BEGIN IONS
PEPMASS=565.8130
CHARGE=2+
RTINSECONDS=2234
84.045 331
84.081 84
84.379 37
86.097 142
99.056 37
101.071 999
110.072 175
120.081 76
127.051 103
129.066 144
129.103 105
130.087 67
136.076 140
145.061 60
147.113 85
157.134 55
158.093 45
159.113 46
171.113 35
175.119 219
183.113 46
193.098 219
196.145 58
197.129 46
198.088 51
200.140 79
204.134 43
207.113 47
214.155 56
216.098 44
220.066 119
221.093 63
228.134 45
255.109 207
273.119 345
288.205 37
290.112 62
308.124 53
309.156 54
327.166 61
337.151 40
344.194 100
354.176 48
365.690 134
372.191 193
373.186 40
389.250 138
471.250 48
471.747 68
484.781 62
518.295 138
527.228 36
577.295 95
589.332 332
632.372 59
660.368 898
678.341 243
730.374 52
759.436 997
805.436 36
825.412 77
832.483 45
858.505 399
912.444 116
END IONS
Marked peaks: 175.119: y1 +R, 288.205: y2 +I, 389.250: y3 +T, 518.295: y4 +E, 589.332: y5 +A, 660.368: y6 +A, 759.436: y7 +V, 858.505: y8 +V, 145.061: b2 +GS, 273.119: b3 +Q, 372.191: b4 +V, 158.093: y1-NH3, 484.781: y9-H2O(2+), 127.051: b2-H2O, 255.109: b3-H2O, 354.176: b4-H2O, 825.412: b9-H2O, 344.194: a4, 171.113: internal VA, 198.088: internal SQ-H2O, 200.140: internal QV-CO, 216.098: internal SQ, 228.134: internal QV, 84.045: imm(E-H2O), 86.097: imm(L/I), 101.071: imm(Q)
Leading candidate: GSQVVAAETIR - 99%
PTMs: none | Formula: C47H83N15O17 | Monoisotopic mass: 1129.6091 Da | Explained intensity: 67% | Protein match: LD15586p (l(2)k09913, Q7K274) | Residues: 191-201 | Species: Drosophila melanogaster | Neutral mass: 1129.611 Da | Residues whose order the peaks leave open: G1-S2
Further peaks fit a co-eluting peptide: GYSFTTTAER/2 at m/z 566.77, with 221.093: b2, 308.124: b3, 577.295: y5, 678.341: y6, 912.444: y8

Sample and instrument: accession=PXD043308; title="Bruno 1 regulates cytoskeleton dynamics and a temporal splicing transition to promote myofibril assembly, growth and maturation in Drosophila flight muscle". The material is from Drosophila melanogaster. Dissected flight muscle (30 flies per sample) processed with iST kit (trypsin); peptides separated on 25 cm C18 nanoLC column, 100 min gradient; Q Exactive HF, data-dependent top-10 acquisition, label-free. Sample conditions: material: flight muscle. Digestion was done with trypsin. The peptide ions were fragmented by HCD; the mass spectrometer was Q Exactive HF.